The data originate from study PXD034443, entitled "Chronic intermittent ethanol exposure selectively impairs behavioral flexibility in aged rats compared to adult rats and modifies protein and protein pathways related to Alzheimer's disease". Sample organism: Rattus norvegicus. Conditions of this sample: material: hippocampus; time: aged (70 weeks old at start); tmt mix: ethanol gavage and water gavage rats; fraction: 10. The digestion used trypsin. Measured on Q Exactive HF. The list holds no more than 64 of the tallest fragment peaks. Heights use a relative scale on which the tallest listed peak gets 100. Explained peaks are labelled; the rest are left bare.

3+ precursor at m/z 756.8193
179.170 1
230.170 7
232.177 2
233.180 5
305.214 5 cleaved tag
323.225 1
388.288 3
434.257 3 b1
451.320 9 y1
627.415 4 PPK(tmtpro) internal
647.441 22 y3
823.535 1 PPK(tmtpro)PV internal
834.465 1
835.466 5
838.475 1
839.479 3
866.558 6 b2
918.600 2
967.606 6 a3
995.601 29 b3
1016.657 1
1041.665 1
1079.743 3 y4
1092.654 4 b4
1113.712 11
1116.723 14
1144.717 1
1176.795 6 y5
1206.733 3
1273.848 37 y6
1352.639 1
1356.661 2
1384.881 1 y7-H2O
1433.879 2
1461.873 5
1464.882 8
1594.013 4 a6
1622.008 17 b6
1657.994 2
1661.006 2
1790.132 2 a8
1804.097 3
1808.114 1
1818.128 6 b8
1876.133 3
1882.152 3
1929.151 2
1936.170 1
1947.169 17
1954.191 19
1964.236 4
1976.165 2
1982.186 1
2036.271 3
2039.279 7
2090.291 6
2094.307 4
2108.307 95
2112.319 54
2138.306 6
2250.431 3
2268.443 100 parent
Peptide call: (tmtpro)-EK(tmtpro)EPPK(tmtpro)PVK(tmtpro)
P(correct): 99%
Other contenders: none found
Elemental formula: C80[13C]28H182N16[15N]8O26; Calculated monoisotopic mass: 2267.4359 Da; Precursor mass error: +0.1 ppm; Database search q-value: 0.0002; From protein: Uncharacterized protein (Ppp2r5c, A0A8I6AR89); Position in protein: 8-16